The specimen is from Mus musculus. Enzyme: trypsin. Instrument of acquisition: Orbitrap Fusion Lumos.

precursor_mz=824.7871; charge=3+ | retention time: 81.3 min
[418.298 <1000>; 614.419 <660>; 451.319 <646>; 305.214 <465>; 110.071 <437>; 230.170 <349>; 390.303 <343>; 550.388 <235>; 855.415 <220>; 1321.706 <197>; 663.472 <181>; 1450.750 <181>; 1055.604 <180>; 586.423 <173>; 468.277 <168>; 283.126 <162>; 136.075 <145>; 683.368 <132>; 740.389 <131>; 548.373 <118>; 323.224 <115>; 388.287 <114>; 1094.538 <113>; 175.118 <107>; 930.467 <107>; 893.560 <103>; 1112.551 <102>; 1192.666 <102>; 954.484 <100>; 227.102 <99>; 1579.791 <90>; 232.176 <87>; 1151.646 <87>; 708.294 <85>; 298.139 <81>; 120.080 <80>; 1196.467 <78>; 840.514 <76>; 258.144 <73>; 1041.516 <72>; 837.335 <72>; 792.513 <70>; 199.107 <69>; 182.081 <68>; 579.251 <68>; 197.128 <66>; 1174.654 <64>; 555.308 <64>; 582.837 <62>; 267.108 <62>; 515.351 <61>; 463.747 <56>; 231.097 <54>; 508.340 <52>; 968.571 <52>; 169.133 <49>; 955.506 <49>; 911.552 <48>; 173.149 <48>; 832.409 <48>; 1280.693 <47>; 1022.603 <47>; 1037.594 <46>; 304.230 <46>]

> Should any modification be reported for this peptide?
Yes. What should be reported: a TMTpro tag on the N-terminus and a TMTpro tag on K17.

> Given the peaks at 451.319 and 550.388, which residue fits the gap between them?
The observed gap, 99.069, agrees with the residue mass of valine (V), 99.068.

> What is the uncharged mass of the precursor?
Take the m/z, subtract 1.00728, multiply what remains by 3, and you get 2471.339 Da.

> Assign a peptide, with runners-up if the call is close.
[TMTpro]-LPVPEAGSHEEETELVK[TMTpro] (near certain)

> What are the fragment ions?
110.071 (imm H) | 169.133 (internal PV-CO) | 197.128 (internal PV) | 199.107 (internal PE-CO) | 227.102 (internal PE) | 231.097 (internal ET) | 267.108 (internal HE) | 298.139 (internal PEA) | 305.214 (intact tag) | 390.303 (a1) | 418.298 (b1) | 451.319 (y1) | 515.351 (b2) | 550.388 (y2) | 579.251 (internal PEAGSH) | 586.423 (a3) | 614.419 (b3) | 663.472 (y3) | 792.513 (y4) | 840.514 (b5) | 893.560 (y5) | 911.552 (b6) | 968.571 (b7) | 1022.603 (y6) | 1037.594 (b8-H2O) | 1055.604 (b8) | 1151.646 (y7) | 1174.654 (b9-H2O) | 1192.666 (b9) | 1280.693 (y8) | 1321.706 (b10) | 1450.750 (b11) | 1579.791 (b12)

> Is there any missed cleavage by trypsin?
No missed sites.

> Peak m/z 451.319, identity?
The peak at m/z 451.319 is y1: the last residue (K), charge 1+.

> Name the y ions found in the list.
y1, y2, y3, y4, y5, y6, y7 and y8.

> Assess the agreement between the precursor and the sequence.
m/z (calc) = 824.7874; error = -0.4 ppm.